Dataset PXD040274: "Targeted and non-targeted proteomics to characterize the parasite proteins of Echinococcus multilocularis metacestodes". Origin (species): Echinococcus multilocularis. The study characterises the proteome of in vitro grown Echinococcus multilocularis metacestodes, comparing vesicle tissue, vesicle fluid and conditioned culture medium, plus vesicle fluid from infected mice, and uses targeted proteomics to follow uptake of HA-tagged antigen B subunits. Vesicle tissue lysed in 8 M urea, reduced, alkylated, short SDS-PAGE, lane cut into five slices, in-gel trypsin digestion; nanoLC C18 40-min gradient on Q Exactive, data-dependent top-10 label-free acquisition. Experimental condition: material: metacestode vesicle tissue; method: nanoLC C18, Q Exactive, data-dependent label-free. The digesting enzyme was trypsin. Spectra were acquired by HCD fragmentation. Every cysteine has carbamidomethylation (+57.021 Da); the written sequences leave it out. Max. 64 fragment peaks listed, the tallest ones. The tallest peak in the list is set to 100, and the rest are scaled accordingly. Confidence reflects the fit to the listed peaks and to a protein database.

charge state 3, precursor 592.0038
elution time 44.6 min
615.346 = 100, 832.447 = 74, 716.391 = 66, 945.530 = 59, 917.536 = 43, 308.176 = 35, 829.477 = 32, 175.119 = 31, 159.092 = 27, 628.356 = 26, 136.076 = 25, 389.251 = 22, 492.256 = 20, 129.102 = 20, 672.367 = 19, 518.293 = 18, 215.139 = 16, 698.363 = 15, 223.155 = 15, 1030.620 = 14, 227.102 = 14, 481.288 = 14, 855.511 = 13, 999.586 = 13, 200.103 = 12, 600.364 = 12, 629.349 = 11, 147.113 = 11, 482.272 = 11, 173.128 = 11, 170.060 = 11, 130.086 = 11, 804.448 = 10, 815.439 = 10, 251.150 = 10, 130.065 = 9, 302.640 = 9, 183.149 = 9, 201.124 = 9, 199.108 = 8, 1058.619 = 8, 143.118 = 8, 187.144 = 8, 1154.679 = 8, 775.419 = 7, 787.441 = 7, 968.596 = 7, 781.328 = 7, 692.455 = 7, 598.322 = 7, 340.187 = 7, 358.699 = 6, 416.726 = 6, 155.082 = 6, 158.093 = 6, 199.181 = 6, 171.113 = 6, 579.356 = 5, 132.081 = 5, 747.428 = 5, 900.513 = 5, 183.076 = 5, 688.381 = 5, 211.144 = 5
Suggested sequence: RPLNFFGLITPELTR - very strong
Formula: C83H132N22O21
Calculated monoisotopic mass: 1772.9937 Da
Mass error: -2.3 ppm
Backbone bonds with an ion: 10 of 14
From protein: Transmembrane protein 62 (EmuJ_000742000, A0A068YC35)
Position in protein: 200-214
Organism: Echinococcus multilocularis
Measured neutral mass: 1772.990 Da
Residues the ladder does not order: R1-N4, L13-T14
Peak assignments:
- 143.118: int(GL-CO)
- 158.093: y1-NH3
- 171.113: int(GL)
- 175.119: y1
- 183.149: int(PL-CO)
- 187.144: int(IT-CO)
- 199.108: int(TP)
- 211.144: int(PL)
- 215.139: int(IT)
- 227.102: int(PE)
- 308.176: y5++
- 340.187: int(PEL)
- 358.699: y6++
- 389.251: y3
- 416.726: b7++
- 481.288: b4
- 518.293: y4
- 598.322: y5-NH3
- 600.364: a5
- 615.346: y5
- 628.356: b5
- 716.391: y6
- 747.428: a6
- 775.419: b6
- 804.448: a7
- 829.477: y7
- 832.447: b7
- 917.536: a8
- 945.530: b8
- 999.586: y9
- 1030.620: a9
- 1058.619: b9